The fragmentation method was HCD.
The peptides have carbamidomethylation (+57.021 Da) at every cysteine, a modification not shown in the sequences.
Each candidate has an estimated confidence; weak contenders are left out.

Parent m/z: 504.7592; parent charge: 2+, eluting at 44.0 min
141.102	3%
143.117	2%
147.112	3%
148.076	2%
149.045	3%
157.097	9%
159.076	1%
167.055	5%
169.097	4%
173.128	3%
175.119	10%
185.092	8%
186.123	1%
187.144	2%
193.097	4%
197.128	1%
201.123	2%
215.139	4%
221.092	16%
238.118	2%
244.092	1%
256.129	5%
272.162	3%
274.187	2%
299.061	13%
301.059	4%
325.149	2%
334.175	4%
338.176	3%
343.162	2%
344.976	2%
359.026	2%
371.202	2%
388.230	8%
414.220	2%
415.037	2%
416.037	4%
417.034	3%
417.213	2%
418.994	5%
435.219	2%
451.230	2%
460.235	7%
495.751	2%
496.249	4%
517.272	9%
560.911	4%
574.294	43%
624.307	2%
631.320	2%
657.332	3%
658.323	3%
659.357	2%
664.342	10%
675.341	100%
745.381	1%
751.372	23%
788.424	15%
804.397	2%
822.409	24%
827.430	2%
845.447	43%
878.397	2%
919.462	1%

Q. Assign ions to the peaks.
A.
| m/z | ion |
|---|---|
| 159.076 | TG internal |
| 175.119 | y1 |
| 187.144 | IT-CO internal |
| 193.097 | a2 |
| 197.128 | IT-H2O internal |
| 215.139 | IT internal |
| 221.092 | b2 |
| 244.092 | EN internal |
| 272.162 | GIT internal |
| 274.187 | y2 |
| 325.149 | ENV-H2O internal |
| 334.175 | b3 |
| 338.176 | y6++ |
| 343.162 | ENV internal |
| 371.202 | y3-NH3 |
| 388.230 | y3 |
| 414.220 | y8-H2O++ |
| 417.213 | b4-H2O |
| 435.219 | b4 |
| 495.751 | parent-H2O++ |
| 496.249 | parent-NH3++ |
| 517.272 | y4 |
| 574.294 | y5 |
| 657.332 | y6-H2O |
| 675.341 | y6 |
| 788.424 | y7 |
| 827.430 | y8-H2O |
| 845.447 | y8 |

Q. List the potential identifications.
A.
#1 YGITGENVR | 99%